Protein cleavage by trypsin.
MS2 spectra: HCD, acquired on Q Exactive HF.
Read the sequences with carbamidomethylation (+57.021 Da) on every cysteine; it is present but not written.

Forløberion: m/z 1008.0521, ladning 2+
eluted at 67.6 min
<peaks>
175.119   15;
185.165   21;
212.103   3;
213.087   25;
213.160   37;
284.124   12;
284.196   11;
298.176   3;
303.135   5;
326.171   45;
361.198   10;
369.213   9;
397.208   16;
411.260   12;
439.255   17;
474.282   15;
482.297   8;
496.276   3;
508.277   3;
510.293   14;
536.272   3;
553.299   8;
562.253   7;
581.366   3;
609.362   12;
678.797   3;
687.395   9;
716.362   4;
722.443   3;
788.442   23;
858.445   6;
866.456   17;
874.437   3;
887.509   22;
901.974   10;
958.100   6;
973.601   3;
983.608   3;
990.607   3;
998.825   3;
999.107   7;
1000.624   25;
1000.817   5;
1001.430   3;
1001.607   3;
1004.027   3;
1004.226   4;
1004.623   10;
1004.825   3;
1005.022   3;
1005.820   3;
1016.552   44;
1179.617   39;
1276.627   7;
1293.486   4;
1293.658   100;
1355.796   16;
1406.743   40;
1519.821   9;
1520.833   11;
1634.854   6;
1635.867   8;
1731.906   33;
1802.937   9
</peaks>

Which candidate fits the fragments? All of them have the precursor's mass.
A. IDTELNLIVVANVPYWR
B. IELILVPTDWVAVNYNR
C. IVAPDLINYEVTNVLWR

C = IVAPDLINYEVTNVLWR.

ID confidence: 99%
Matched peaks:
  1293.66 y10
  326.17 int(PDL)
  1016.55 y8
  1406.74 y11
  1179.62 y9
  213.16 b2
  1731.91 y14
  213.09 int(PD)
  788.44 y6
  887.51 y7
  185.17 a2
  439.26 int(PDLI)
  866.46 y14^2
  397.21 int(APDL)
  175.12 y1
  474.28 y3
  284.12 int(APD)
  609.36 b6
  284.20 b3
  1520.83 y12 M+1
  901.97 y15^2
  361.20 y2
  687.40 y5
  1519.82 y12
  1802.94 y15
  1635.87 y13 M+1
  553.30 int(PDLIN)
  1276.63 y10-NH3
  1634.85 y13
  716.36 int(PDLINY)
  496.28 b5
  581.37 a6
  722.44 b7